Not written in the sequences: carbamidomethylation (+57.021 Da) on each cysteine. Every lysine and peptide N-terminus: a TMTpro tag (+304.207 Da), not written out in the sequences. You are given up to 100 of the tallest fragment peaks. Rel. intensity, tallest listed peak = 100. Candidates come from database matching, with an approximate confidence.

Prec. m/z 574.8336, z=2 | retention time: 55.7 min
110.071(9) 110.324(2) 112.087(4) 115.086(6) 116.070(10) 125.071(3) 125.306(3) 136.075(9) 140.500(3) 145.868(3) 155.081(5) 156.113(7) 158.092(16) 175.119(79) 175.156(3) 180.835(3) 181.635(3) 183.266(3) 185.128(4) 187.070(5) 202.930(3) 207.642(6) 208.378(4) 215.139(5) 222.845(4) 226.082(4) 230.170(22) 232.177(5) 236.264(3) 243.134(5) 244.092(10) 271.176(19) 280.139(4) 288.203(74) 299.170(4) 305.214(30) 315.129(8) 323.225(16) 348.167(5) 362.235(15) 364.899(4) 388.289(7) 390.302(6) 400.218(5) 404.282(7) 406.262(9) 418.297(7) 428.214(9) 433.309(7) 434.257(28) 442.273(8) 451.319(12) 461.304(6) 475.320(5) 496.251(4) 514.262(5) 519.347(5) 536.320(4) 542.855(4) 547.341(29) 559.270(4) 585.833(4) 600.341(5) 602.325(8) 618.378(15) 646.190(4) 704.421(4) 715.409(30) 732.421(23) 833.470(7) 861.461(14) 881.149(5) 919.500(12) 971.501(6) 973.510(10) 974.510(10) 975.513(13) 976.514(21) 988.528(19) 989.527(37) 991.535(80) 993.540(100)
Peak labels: 175.119 -> y1+, 288.203 -> y2+, 602.325 -> y5+, 715.409 -> y6+, 434.257 -> b1+, 547.341 -> b2+, 618.378 -> b3+, 732.421 -> b4+, 861.461 -> b5+, 158.092 -> y1-NH3+, 271.176 -> y2-NH3+, 400.218 -> y3-NH3+, 514.262 -> y4-NH3+, 406.262 -> a1+, 519.347 -> a2+, 704.421 -> a4+, 833.470 -> a5+, 299.170 -> int(LAN), 315.129 -> int(ANE), 428.214 -> int(LANE), 112.087 -> imm. R-NH3, 305.214 -> tag ion
Proposed peptide: ELANEIR, probability 0.90
Modifications: only the fixed ones
Chemical formula: C43[13C]7H86N12[15N]2O16
Theoretical neutral mass: 1147.6522 Da
Precursor mass error: +0.4 ppm
Intensity explained: 41%
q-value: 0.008
Order not shown by the fragments: none

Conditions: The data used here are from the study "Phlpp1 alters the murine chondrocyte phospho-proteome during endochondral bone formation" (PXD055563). Organism: Mus musculus. Sample conditions: material: chondrocytes; extract: total protein (unenriched); fraction: 04. Proteins were subjected to digestion with trypsin. Acquisition was done on Orbitrap Fusion Lumos.